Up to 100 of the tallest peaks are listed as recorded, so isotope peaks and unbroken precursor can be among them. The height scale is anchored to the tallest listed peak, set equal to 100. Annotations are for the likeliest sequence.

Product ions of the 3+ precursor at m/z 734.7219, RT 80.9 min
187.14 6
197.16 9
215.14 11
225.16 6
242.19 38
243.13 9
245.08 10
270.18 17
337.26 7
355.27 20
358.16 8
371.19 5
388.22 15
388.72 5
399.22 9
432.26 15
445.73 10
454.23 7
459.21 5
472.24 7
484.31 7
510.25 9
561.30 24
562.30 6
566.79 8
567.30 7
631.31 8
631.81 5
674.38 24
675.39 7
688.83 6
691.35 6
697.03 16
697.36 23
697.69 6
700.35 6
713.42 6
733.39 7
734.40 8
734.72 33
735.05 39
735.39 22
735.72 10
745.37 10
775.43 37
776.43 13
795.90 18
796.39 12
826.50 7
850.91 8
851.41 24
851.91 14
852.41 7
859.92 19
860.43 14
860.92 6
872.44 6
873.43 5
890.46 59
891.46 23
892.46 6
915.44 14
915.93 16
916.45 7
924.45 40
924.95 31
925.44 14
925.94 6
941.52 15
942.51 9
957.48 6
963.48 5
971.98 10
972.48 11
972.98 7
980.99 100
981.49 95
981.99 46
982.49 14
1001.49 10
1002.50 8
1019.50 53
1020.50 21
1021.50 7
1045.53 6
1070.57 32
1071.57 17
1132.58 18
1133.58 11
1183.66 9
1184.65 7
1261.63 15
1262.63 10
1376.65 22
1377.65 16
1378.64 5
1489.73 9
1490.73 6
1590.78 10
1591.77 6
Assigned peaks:
m/z 980.99: y16(2+)
m/z 981.49: y16(2+)+i
m/z 890.46: y7
m/z 1019.50: y8
m/z 981.99: y16(2+)+2i
m/z 924.45: y15(2+)
m/z 735.05: parent(3+)+i
m/z 242.19: b2
m/z 775.43: y6
m/z 734.72: parent(3+)
m/z 1070.57: b9
m/z 924.95: y15(2+)+i
m/z 674.38: y5
m/z 561.30: y4
m/z 851.41: y14-NH3(2+)
m/z 697.36: y17(3+)+i
m/z 891.46: y7+i
m/z 1376.65: y11
m/z 735.39: parent(3+)+2i
m/z 1020.50: y8+i
m/z 355.27: b3
m/z 859.92: y14(2+)
m/z 1132.58: y9
m/z 795.90: y13(2+)
m/z 1071.57: b9+i
m/z 915.93: y15-H2O(2+)+i
m/z 697.03: y17(3+)
m/z 1377.65: y11+i
m/z 388.22: y6(2+)
m/z 432.26: y3
m/z 941.52: b8
m/z 1261.63: y10
m/z 860.43: y14(2+)+i
m/z 925.44: y15(2+)+2i
m/z 851.91: y14-NH3(2+)+i
m/z 915.44: y15-H2O(2+)
m/z 982.49: y16(2+)+3i
m/z 776.43: y6+i
m/z 796.39: y13(2+)+i
m/z 1133.58: y9+i
m/z 972.48: y16-H2O(2+)+i
m/z 215.14: internal TL
m/z 971.98: y16-H2O(2+)
m/z 735.72: parent(3+)+3i
m/z 445.73: y7(2+)
m/z 1262.63: y10+i
m/z 245.08: internal DE
m/z 1590.78: y13
m/z 1001.49: y8-H2O
m/z 745.37: y12(2+)
m/z 1489.73: y12
m/z 243.13: internal LE
m/z 1183.66: b10
m/z 510.25: y8(2+)
m/z 850.91: y14-H2O(2+)
m/z 566.79: y9(2+)
m/z 631.31: y10(2+)
m/z 1002.50: y8-H2O+i
m/z 358.16: internal LDE
m/z 675.39: y5+i
m/z 567.30: y9(2+)+i
m/z 972.98: y16-H2O(2+)+2i
m/z 484.31: b4
m/z 337.26: b3-H2O
m/z 1021.50: y8+2i
m/z 472.24: internal LEQT
m/z 826.50: b7
m/z 852.41: y14-NH3(2+)+2i
m/z 697.69: y17(3+)+2i
m/z 713.42: b6
m/z 562.30: y4+i
m/z 1490.73: y12+i
m/z 688.83: y11(2+)
m/z 925.94: y15(2+)+3i
m/z 225.16: b2-NH3
m/z 860.92: y14(2+)+2i
m/z 1591.77: y13+i
m/z 187.14: internal TL-CO
m/z 892.46: y7+2i
m/z 872.44: y7-H2O
m/z 631.81: y10(2+)+i
m/z 388.72: y6(2+)+i
m/z 459.21: internal TLDE
m/z 371.19: internal LEQ
m/z 873.43: y7-NH3
Sequence: LKLEQTLDELEDTLEREK [0.99]
Mods: none
Elemental formula: C94H160N24O36
Intensity explained: 93%
Neutral mass: 2201.144 Da

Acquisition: The analysed material came from Nasonia vitripennis. Peptides were generated by digestion with trypsin. Instrument for these spectra: Q Exactive HF.